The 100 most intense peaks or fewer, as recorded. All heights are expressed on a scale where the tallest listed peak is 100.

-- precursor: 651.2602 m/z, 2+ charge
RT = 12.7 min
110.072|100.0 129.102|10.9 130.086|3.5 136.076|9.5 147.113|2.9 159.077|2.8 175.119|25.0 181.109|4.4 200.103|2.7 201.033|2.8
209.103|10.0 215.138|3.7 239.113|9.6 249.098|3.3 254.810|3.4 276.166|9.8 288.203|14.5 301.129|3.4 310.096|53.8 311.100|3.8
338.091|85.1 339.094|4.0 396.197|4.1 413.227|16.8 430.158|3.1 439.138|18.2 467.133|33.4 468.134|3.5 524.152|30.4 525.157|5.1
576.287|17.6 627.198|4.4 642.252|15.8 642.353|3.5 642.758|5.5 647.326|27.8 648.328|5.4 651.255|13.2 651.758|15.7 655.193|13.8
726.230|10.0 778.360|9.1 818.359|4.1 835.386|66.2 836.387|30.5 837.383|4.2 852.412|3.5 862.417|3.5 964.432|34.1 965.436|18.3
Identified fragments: 175.12 -> y1 +R, 276.17 -> y2 +T, 413.23 -> y3 +H, 576.29 -> y4 +Y, 647.33 -> y5 +A, 778.36 -> y6 +M, 835.39 -> y7 +G, 964.43 -> y8 +E, 201.03 -> b2 +C[+39.9949]G, 338.09 -> b3 +H, 467.13 -> b4 +E, 524.15 -> b5 +G, 655.19 -> b6 +M, 726.23 -> b7 +A, 396.20 -> y3-NH3, 818.36 -> y7-NH3, 310.10 -> a3, 439.14 -> a4, 627.20 -> a6, 642.25 -> parent-H2O^2, 651.26 -> parent^2, 239.11 -> internal HT, 301.13 -> internal YH, 110.07 -> imm. H, 136.08 -> imm. Y, 311.10 -> a3 iso1, 339.09 -> b3 iso1, 468.13 -> b4 iso1, 525.16 -> b5 iso1, 642.76 -> parent-H2O^2 iso1, 648.33 -> y5 iso1, 651.76 -> parent^2 iso1, 836.39 -> y7 iso1, 965.44 -> y8 iso1
Proposed peptides:
* C[+39.9949]GHEGMAYHTR (0.75)

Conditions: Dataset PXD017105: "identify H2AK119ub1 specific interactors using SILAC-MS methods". Taxonomy: Homo sapiens. Protein digestion was performed with trypsin. MS2 spectra: HCD, acquired on Q Exactive.